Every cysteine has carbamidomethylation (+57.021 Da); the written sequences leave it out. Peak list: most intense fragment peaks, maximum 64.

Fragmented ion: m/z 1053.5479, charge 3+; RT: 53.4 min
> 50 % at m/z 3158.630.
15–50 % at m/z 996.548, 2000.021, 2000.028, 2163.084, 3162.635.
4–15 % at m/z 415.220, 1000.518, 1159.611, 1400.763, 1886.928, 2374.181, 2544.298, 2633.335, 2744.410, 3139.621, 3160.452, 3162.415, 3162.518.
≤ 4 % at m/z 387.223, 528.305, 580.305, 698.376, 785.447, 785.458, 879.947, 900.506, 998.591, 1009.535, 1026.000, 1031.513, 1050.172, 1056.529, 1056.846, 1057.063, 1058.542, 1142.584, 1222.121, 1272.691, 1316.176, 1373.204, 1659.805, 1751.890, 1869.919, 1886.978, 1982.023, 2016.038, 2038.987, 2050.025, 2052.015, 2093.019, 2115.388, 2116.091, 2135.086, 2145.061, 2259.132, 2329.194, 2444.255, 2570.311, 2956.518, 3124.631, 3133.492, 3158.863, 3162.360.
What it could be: {"ISDVLSTNDVVGSKDEVQLYPNPVSDVLR": "90%"}
Matched intensity: 70%
Cleavages seen: 13 of 28
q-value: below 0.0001
Stretches of unproven order: I1-V4, D9-V11, G12-E16, P21-N22, P23-V24, S25-R29
Assignments:
3158.63 p+
996.55 y9+
2163.08 b20+
2000.02 b19+
2544.30 y23+
1886.93 b18+
2744.41 y25+
1000.52 b19++
1159.61 y10+
415.22 b4+
2374.18 b22+
1400.76 y12+
2135.09 a20+
2016.04 y18+
528.31 b5+
1316.18 y24++
1982.02 b19-H2O+
1142.58 y10-NH3+
2145.06 b20-H2O+
879.95 b17++
580.31 y10++
785.45 y7+
1272.69 y11+
2329.19 y21+
2570.31 b24+
387.22 a4+
698.38 b7-H2O+
1659.81 b16+
1222.12 y22++
1869.92 b18-NH3+

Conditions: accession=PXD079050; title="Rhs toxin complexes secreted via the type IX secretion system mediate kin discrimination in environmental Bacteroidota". Source species: Chryseobacterium nematophagum. Recorded for this sample: material: culture supernatant (secreted proteins); time: overnight culture; extract: TCA precipitation. The digestion used trypsin. The peptides were measured on timsTOF HT.